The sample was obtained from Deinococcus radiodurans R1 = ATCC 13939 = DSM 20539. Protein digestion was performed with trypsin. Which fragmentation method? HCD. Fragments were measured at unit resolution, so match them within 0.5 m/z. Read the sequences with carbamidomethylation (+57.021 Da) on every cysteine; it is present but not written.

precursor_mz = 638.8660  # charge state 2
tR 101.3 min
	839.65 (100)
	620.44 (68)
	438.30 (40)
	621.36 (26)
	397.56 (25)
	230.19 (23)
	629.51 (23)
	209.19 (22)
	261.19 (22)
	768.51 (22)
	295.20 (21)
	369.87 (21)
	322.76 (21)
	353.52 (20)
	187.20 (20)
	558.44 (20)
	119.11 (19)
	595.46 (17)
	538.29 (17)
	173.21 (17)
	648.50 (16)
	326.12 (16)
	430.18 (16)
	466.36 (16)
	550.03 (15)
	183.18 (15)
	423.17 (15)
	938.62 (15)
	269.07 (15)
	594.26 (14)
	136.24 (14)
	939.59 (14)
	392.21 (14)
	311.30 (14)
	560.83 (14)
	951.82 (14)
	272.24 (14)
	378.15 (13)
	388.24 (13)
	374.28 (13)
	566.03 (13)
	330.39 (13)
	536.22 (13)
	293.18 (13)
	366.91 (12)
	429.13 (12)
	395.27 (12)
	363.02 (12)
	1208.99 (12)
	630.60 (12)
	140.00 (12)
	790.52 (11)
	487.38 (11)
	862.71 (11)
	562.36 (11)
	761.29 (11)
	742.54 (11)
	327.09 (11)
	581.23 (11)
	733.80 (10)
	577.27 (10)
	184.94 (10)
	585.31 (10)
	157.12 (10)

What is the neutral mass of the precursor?
1275.717 Da, from (m/z − 1.00728) × 2.

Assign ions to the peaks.
y2 261.19 | y3 374.28 | y4 487.38 | y5 558.44 | y6 629.51 | y7 742.54 | y8 839.65 | b2 209.19 | b4 438.30 | b6 648.50 | b8 790.52 | b3-NH3 293.18 | a6 620.44 | y6 M+1 630.60

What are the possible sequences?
{"[-17.0265]-QPTQPLAALLNK": "almost certain"}

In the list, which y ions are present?
y2, y3, y4, y5, y6, y7 and y8.

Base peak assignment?
The peak at m/z 839.65 is y8: the last 8 residues (PLAALLNK), charge 1+.